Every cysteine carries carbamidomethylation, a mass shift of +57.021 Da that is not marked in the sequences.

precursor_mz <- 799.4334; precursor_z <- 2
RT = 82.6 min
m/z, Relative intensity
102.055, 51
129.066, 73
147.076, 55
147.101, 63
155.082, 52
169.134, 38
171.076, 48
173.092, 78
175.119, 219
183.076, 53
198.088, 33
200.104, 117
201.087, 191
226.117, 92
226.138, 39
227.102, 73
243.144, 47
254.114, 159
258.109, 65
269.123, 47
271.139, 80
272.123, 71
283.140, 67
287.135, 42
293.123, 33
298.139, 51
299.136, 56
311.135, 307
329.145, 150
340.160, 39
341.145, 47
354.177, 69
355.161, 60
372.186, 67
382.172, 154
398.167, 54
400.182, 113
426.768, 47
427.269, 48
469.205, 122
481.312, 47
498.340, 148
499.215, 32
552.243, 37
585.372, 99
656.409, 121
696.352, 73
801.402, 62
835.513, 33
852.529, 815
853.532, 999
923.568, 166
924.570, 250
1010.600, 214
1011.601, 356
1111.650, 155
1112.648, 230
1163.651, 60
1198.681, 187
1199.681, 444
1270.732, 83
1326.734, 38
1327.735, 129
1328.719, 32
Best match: EAAGASTSAPVASPLLR
Assignment confidence: high
Calculated monoisotopic mass: 1596.8471 Da | Precursor error: +3.2 ppm | Share of listed intensity explained: 51% | Cleavages seen: 12 of 16 | Source protein: Importin subunit alpha (CHLRE_02g094350v5, A0A2K3E1G3) | Organism: Chlamydomonas reinhardtii | Precursor neutral mass: 1596.852 Da | Order not fixed by the main ion series: E1-A2, P10-V11, P14-L16
Peaks accounted for:
- 102.055: a1
- 129.066: int(AG)
- 173.092: a2
- 175.119: y1
- 183.076: b2-H2O
- 200.104: int(AAG)
- 201.087: b2
- 254.114: b3-H2O
- 271.139: int(AAGA)
- 272.123: b3
- 287.135: int(AGAS)
- 311.135: b4-H2O
- 329.145: b4
- 372.186: a5
- 382.172: b5-H2O
- 400.182: b5
- 426.768: y8^2
- 427.269: y8^2 isotope
- 469.205: b6-H2O
- 481.312: y4-NH3
- 498.340: y4
- 585.372: y5
- 656.409: y6
- 852.529: y8
- 923.568: y9
- 1010.600: y10
- 1111.650: y11
- 1198.681: y12
- 1326.734: y14

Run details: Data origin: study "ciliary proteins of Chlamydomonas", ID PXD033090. Sampled organism(s): Chlamydomonas reinhardtii. Recorded for this sample: strain: 21gr (CC-1690, mt+); genotype: wild type; material: cilia. The sample was digested using trypsin. Recorded with HCD fragmentation (instrument: Q Exactive HF).